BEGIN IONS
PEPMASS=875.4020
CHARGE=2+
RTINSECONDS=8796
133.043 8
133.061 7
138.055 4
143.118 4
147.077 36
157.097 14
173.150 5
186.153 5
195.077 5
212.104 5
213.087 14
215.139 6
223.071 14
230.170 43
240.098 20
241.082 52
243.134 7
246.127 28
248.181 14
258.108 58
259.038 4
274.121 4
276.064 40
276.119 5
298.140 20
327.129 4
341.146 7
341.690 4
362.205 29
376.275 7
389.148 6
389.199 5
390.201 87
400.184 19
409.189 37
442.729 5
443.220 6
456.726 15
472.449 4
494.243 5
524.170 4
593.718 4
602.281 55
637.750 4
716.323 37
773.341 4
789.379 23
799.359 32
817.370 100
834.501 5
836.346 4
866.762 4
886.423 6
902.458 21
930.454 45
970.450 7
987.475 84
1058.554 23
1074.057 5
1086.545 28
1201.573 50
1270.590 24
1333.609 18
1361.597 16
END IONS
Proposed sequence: [TMT6plex]-C[Carbamidomethyl]PDNTLGVDC[Carbamidomethyl]IEQ (confidence 99%)
Modifications: a TMT 6/10/11-plex tag on the N-terminus, carbamidomethylation on C1 and carbamidomethylation on C10
Mass error: -1.0 ppm
Share of listed intensity explained: 74%
Bonds covered: 11 of 12
Order taken from the database: P2-D3
Ions assigned: Imm-C(cam) at 133.04 | y1 at 147.08 | GV internal at 157.10 | PD internal at 213.09 | TL internal at 215.14 | cleaved tag at 230.17 | IE internal at 243.13 | C[Carbamidomethyl]I-CO internal at 246.13 | y2-H2O at 258.11 | C[Carbamidomethyl]I internal at 274.12 | DC[Carbamidomethyl] internal at 276.06 | y2 at 276.12 | PDN internal at 327.13 | a1 at 362.21 | DC[Carbamidomethyl]I internal at 389.15 | y3 at 389.20 | b1 at 390.20 | b3 at 602.28 | b4 at 716.32 | a5 at 789.38 | b5-H2O at 799.36 | b5 at 817.37 | a6 at 902.46 | b6 at 930.45 | b7-NH3 at 970.45 | b7 at 987.48 | a8 at 1058.55 | b8 at 1086.55 | b9 at 1201.57 | a10 at 1333.61 | b10 at 1361.60

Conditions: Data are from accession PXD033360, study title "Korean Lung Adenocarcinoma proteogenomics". The sample comes from Homo sapiens. The proteins had been digested by trypsin. Acquisition details: instrument Q Exactive, fragmentation HCD.